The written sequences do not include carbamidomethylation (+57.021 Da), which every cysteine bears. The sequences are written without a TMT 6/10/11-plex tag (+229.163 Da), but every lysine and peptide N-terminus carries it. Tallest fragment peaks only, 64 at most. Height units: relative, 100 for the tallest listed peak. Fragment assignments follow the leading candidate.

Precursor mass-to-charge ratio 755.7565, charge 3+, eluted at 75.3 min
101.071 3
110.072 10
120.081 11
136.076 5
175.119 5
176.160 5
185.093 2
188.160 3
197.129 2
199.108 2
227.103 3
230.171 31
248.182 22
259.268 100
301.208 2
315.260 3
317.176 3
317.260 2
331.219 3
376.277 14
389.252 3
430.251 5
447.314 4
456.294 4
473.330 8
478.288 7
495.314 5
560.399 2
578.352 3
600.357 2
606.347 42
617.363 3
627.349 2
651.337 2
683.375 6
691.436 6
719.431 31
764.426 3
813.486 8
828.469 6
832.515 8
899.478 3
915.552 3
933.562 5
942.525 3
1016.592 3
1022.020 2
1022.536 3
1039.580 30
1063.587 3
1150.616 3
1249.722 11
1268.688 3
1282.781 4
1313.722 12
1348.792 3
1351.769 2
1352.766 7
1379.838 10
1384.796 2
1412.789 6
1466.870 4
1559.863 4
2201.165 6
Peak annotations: b3 at 606.347; b4 at 719.431; cleaved tag at 230.171; y9-CH4SO at 1039.580; immonium F at 120.081; b5 at 832.515; y7-CH4SO at 813.486; b2 at 478.288; a4 at 691.436; y1 at 175.119; b6 at 933.562; immonium Q at 101.071; a3 at 578.352; y5 at 617.363; y8-CH4SO at 942.525; b6-H2O at 915.552; y3 at 389.252; y11-CH4SO at 1268.688; b7-H2O at 1016.592; b1 at 331.219
Assignment: TFQIITTQPELM(+15.99)VETIR
ID confidence: 90%
Mods: oxidation on M12
Elemental formula: C98[13C]4H170N23[15N]O31S
Calculated mass: 2264.2289 Da
Mass error: +8.3 ppm
Intensity explained: 40%
Bond coverage: 9 of 16
From protein: UPF0750 membrane protein YdeO (ydeO, P96672)
Residues: 206-222
Organism: Bacillus subtilis

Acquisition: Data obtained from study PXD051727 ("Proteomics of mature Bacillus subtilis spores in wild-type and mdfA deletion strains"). The sample was taken from Bacillus subtilis PY79. Recorded for this sample: strain: PY79; material: mature spores; extract: high pH reversed-phase peptide fraction; fraction: 6. Proteolysis was carried out with trypsin. Spectra from Orbitrap Fusion.